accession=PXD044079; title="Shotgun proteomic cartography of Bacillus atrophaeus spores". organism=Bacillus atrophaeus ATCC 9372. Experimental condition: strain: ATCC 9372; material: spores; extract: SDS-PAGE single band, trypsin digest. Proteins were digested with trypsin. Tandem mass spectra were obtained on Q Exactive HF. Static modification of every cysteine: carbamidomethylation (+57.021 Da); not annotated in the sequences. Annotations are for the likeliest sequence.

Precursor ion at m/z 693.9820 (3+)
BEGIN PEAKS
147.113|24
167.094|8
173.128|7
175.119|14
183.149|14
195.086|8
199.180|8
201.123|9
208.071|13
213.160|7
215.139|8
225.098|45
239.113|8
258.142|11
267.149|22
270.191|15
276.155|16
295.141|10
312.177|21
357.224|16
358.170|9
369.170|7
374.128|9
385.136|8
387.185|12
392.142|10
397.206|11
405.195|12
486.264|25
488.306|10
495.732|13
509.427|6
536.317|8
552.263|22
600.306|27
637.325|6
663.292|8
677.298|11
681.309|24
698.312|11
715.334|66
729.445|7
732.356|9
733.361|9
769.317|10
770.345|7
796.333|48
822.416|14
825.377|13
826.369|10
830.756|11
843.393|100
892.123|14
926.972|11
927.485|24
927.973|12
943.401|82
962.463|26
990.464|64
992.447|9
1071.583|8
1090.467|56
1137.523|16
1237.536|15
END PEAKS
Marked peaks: y1 147.113 | y2 276.155 | y3 405.195 | y4 552.263 | y5 681.309 | y6 796.333 | y7 943.401 | y8 1090.467 | y9 1237.536 | b2 270.191 | b3 357.224 | b4 486.264 | b5 600.306 | b6 715.334 | b6++ 358.170 | b7 843.393 | b8 990.464 | b8++ 495.732 | b9 1137.523 | y2-H2O 258.142 | y3-H2O 387.185 | y5-H2O 663.292 | b6-NH3 698.312 | b7-H2O 825.377 | b7-NH3 826.369 | a8 962.463 | internal LS-CO 173.128 | internal LS 201.123 | internal FF-CO 267.149 | internal FF 295.141 | internal FDE 392.142
Proposed sequence: RLSENDQFFFDEFEEK (0.99)
Mods: none; Chemical formula: C94H130N22O32; Matched intensity: 68%; Cleavages seen: 14 of 15; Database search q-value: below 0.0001; Protein: Ribonuclease (BATR1942_07150, A0ABM5LWV3); Position in protein: 179-194; Taxon: Bacillus atrophaeus